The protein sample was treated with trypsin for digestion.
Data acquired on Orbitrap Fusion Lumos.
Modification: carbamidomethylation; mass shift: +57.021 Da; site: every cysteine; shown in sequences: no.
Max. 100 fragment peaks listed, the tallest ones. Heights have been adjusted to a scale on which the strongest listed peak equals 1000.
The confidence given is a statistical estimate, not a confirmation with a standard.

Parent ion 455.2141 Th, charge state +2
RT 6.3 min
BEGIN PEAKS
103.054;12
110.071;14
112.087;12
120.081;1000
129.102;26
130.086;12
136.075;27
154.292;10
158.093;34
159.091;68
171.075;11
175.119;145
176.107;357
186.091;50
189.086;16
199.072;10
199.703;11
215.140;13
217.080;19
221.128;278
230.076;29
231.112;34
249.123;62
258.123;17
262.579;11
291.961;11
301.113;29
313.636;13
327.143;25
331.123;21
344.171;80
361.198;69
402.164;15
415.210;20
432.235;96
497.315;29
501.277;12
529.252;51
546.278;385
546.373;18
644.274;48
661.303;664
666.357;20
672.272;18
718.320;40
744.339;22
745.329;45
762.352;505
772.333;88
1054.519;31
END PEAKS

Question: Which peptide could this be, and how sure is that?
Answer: FTDNAWR (prob. 0.99)

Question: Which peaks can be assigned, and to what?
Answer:
120.081: immonium F
661.303: y5
762.352: y6
546.278: y4
221.128: a2
175.119: y1
432.235: y3
344.171: y2-NH3
361.198: y2
159.091: immonium W
249.123: b2
529.252: y4-NH3
644.274: y5-NH3
745.329: y6-NH3
158.093: y1-NH3
231.112: b2-H2O
230.076: int DN
301.113: int DNA
744.339: y6-H2O
331.123: int TDN
415.210: y3-NH3
217.080: int TD
258.123: int AW
189.086: int TD-CO
402.164: int TDNA
112.087: immonium R-NH3
199.072: int TD-H2O

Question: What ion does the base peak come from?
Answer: m/z 120.081, ion immonium F, the immonium ion of phenylalanine.

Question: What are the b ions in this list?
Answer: b2.

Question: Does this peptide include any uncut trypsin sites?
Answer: Missed cleavages: none.

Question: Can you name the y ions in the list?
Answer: y1, y2, y3, y4, y5 and y6.